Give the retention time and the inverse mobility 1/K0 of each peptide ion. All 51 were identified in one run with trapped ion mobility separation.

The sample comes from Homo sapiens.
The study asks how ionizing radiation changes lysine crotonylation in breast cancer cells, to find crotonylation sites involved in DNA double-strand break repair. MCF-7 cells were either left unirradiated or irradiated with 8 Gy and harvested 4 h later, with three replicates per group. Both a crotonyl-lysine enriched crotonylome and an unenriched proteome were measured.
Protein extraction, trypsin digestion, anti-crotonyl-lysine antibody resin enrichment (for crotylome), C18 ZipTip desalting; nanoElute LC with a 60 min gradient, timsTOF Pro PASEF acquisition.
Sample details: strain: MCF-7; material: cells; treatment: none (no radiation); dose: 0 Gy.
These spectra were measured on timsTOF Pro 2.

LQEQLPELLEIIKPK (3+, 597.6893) RT 72.2 min; 1/K0 = 0.887
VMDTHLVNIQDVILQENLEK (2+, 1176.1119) RT 66.6 min; 1/K0 = 1.290
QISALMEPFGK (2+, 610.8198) RT 46.7 min; 1/K0 = 0.949
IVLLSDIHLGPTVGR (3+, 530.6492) RT 58.9 min; 1/K0 = 0.813
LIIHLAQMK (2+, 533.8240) RT 28.4 min; 1/K0 = 0.918
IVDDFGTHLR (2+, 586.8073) RT 21.2 min; 1/K0 = 0.941
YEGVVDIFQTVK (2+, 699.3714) RT 59.7 min; 1/K0 = 0.981
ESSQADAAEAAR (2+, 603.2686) RT 0.1 min; 1/K0 = 0.894
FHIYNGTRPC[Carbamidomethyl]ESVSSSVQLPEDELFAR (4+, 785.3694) RT 58.4 min; 1/K0 = 0.936
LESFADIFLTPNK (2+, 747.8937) RT 72.5 min; 1/K0 = 1.019
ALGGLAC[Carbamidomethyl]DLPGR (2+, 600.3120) RT 34.0 min; 1/K0 = 0.915
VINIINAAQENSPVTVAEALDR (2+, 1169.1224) RT 73.9 min; 1/K0 = 1.293
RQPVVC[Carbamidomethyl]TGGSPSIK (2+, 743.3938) RT 8.9 min; 1/K0 = 1.019
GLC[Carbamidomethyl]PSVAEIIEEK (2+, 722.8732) RT 50.6 min; 1/K0 = 1.033
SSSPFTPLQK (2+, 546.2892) RT 22.1 min; 1/K0 = 0.861
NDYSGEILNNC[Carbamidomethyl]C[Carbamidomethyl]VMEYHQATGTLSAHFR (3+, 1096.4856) RT 50.8 min; 1/K0 = 1.101
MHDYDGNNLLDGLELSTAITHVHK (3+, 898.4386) RT 57.2 min; 1/K0 = 1.112
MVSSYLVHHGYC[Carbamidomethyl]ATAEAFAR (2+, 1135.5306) RT 34.0 min; 1/K0 = 1.311
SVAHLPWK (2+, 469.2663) RT 17.1 min; 1/K0 = 0.848
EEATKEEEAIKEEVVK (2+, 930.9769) RT 20.2 min; 1/K0 = 1.128
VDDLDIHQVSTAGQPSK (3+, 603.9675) RT 21.6 min; 1/K0 = 0.849
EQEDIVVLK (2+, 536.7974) RT 26.6 min; 1/K0 = 0.910
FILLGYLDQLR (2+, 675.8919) RT 79.6 min; 1/K0 = 0.997
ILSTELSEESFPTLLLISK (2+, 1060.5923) RT 81.8 min; 1/K0 = 1.261
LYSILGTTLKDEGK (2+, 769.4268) RT 37.8 min; 1/K0 = 1.110
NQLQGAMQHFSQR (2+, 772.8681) RT 19.4 min; 1/K0 = 1.078
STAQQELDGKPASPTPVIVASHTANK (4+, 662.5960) RT 21.2 min; 1/K0 = 0.983
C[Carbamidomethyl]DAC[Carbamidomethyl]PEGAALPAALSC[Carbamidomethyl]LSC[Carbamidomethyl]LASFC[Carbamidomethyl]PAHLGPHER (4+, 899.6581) RT 79.0 min; 1/K0 = 1.081
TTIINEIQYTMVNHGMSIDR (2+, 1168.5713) RT 66.9 min; 1/K0 = 1.336
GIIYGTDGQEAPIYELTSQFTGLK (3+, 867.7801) RT 82.3 min; 1/K0 = 1.096
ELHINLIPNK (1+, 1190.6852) RT 33.9 min; 1/K0 = 0.854
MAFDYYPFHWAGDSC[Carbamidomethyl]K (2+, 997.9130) RT 61.0 min; 1/K0 = 1.278
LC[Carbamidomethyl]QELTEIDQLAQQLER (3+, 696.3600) RT 77.4 min; 1/K0 = 0.953
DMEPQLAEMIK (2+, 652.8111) RT 51.7 min; 1/K0 = 0.959
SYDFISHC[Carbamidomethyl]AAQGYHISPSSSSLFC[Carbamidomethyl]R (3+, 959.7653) RT 49.2 min; 1/K0 = 1.074
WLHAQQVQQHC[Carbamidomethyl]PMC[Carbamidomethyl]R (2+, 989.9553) RT 11.4 min; 1/K0 = 1.203
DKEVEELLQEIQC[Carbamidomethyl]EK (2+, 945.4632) RT 58.7 min; 1/K0 = 1.166
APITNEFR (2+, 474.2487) RT 14.9 min; 1/K0 = 0.826
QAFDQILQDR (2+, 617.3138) RT 36.6 min; 1/K0 = 0.934
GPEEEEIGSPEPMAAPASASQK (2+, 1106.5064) RT 28.1 min; 1/K0 = 1.212
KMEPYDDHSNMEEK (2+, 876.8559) RT 6.3 min; 1/K0 = 1.088
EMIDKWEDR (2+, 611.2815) RT 15.7 min; 1/K0 = 0.931
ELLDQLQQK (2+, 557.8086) RT 27.4 min; 1/K0 = 0.883
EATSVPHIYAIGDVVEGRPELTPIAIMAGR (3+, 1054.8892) RT 75.0 min; 1/K0 = 1.120
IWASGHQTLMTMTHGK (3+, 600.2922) RT 21.0 min; 1/K0 = 0.881
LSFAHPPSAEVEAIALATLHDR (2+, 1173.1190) RT 66.1 min; 1/K0 = 1.337
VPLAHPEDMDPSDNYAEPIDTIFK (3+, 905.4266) RT 64.9 min; 1/K0 = 0.981
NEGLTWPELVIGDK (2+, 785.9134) RT 67.8 min; 1/K0 = 1.037
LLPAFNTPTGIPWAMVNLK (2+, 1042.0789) RT 83.1 min; 1/K0 = 1.215
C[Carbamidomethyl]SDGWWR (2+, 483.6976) RT 21.6 min; 1/K0 = 0.824
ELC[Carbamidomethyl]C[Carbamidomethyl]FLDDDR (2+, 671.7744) RT 35.0 min; 1/K0 = 0.966